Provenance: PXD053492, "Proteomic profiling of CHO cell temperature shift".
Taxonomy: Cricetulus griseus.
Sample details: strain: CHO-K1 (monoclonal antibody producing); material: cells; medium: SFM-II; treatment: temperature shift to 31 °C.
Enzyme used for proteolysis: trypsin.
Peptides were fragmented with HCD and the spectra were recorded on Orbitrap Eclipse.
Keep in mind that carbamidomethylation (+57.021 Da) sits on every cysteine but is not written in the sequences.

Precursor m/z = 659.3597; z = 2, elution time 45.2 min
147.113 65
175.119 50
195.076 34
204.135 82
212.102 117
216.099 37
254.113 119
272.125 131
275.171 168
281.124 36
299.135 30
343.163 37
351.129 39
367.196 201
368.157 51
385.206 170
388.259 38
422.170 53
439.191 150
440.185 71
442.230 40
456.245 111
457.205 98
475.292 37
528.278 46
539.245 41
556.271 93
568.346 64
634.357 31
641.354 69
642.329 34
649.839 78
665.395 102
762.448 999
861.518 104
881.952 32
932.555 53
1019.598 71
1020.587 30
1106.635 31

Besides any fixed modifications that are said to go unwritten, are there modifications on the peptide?
None.

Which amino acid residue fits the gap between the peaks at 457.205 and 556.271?
The peaks are 99.066 apart, matching valine (V) with residue mass 99.068.

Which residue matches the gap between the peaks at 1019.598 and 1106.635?
The two peaks differ by 87.037; this matches serine (S), residue mass 87.032.

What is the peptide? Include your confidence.
NPSSAVPPPAGPVK
Confidence: almost certain

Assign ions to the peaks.
y1 = 147.11, b2-NH3 = 195.08, b2 = 212.10, int(PSS-H2O) = 254.11, int(PSS) = 272.13, b3-H2O = 281.12, b3 = 299.14, int(PSSA) = 343.16, b4-H2O = 368.16, b5-H2O = 439.19, int(PSSAV) = 442.23, b5 = 457.21, a6 = 528.28, b6-NH3 = 539.25, b6 = 556.27, y6 = 568.35, y7 = 665.40, y8 = 762.45, y9 = 861.52, y10 = 932.56, y11 = 1019.60, y12 = 1106.64